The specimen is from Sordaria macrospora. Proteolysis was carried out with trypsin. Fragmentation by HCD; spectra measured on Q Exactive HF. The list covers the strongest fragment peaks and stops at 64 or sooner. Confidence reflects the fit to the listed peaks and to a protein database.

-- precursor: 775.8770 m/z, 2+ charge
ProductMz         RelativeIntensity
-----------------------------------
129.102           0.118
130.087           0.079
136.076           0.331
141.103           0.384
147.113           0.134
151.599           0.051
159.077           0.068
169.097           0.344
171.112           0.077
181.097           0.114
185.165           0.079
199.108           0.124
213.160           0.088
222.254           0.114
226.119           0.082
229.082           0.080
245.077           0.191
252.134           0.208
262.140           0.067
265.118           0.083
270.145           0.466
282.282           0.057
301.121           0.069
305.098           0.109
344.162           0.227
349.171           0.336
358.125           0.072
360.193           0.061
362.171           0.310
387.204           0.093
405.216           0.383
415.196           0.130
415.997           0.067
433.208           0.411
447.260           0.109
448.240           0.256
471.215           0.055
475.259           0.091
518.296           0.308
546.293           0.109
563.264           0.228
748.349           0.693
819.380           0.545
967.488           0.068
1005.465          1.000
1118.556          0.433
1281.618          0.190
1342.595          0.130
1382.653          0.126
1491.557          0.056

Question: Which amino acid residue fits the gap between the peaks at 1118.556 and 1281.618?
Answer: The gap amounts to 163.062; the matching residue is tyrosine (Y) at residue mass 163.063.

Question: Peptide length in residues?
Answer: 14 residues long.

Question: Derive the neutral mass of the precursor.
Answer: Subtract 1.00728 from the m/z and multiply the result by 2: 1549.739 Da.

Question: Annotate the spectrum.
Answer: 147.113 y1+ | 262.140 y2+ | 349.171 y3+ | 448.240 y4+ | 563.264 y5+ | 748.349 y7+ | 819.380 y8+ | 1005.465 y9+ | 1118.556 y10+ | 1281.618 y11+ | 1382.653 y12+ | 169.097 b2+ | 270.145 b3+ | 433.208 b4+ | 546.293 b5+ | 129.102 y1-H2O+ | 130.087 y1-NH3+ | 252.134 b3-H2O+ | 415.196 b4-H2O+ | 141.103 a2+ | 405.216 a4+ | 518.296 a5+ | 171.112 int. PT-CO | 181.097 int. PT-H2O | 199.108 int. PT | 265.118 int. TY | 344.162 int. PTY-H2O | 362.171 int. PTY | 475.259 int. PTYI | 136.076 imm Y

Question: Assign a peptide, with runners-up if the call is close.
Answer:
* APTYIWAGQDVSDK	very strong, 99%

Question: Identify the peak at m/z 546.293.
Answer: The signal at m/z 546.293 is annotated b5+: the first 5 residues (APTYI), charge 1+.

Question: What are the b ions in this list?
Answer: b2, b3, b4 and b5.